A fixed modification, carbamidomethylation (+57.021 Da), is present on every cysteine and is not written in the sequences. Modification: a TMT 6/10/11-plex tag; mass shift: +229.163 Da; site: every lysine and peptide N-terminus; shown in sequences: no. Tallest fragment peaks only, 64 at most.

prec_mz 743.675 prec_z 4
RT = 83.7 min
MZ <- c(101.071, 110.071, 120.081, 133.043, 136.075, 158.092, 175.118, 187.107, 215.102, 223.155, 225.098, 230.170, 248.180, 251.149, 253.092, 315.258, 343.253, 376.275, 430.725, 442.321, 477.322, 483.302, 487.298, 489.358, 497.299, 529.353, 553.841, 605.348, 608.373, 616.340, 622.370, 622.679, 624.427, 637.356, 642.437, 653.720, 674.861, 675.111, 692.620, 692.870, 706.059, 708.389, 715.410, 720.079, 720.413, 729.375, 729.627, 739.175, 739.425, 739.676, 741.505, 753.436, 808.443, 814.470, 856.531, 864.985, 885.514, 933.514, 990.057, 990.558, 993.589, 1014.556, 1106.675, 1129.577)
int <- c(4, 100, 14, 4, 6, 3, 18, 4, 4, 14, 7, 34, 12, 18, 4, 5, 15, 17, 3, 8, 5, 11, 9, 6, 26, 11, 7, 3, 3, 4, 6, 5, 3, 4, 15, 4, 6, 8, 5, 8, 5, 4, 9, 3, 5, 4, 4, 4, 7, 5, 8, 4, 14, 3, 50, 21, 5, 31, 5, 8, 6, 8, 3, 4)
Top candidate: LVSLVDHLHLEKDEAVVEQIAR, probability 0.99
PTMs: only the fixed ones; Calculated mass: 2970.6908 Da; Intensity explained: 80%; Bonds covered: 18 of 21; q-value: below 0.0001; Protein: Myb-binding protein 1A (Mybbp1a, Q7TPV4); Taxon: Mus musculus; Precursor neutral mass: 2970.671 Da
Peak assignments: {"175.118": "y1", "487.298": "y4", "616.340": "y5", "715.410": "y6", "814.470": "y7", "885.514": "y8", "1014.556": "y9", "1129.577": "y10", "808.443": "y12^2+", "864.985": "y13^2+", "933.514": "y14^2+", "622.679": "y14^3+", "990.057": "y15^2+", "706.059": "y16^3+", "343.253": "b1", "442.321": "b2", "529.353": "b3", "642.437": "b4", "741.505": "b5", "856.531": "b6", "993.589": "b7", "497.299": "b7^2+", "1106.675": "b8", "553.841": "b8^2+", "622.370": "b9^2+", "720.079": "b15^3+", "158.092": "y1-NH3", "624.427": "b4-H2O", "315.258": "a1", "739.175": "precursor-H2O^4+", "739.425": "precursor-NH3^4+", "187.107": "int(VS)", "215.102": "int(VD)", "223.155": "int(HL-CO)", "225.098": "int(DH-CO)", "251.149": "int(HL)", "253.092": "int(DH)", "101.071": "imm(Q)", "110.071": "imm(H)", "230.170": "whole tag", "720.413": "b15^3+ isotope", "739.676": "precursor-NH3^4+ isotope", "990.558": "y15^2+ isotope"}

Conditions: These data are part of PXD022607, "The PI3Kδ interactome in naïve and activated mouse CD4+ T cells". Sampled organism(s): Mus musculus. Conditions of this sample: material: CD4+ T cell blasts; extract: streptavidin affinity purification; mixed: p110δ-AviTag vs control pull-down, unstimulated vs TCR-stimulated. The sample was digested using trypsin. Instrument = Q Exactive Plus; fragmentation = HCD.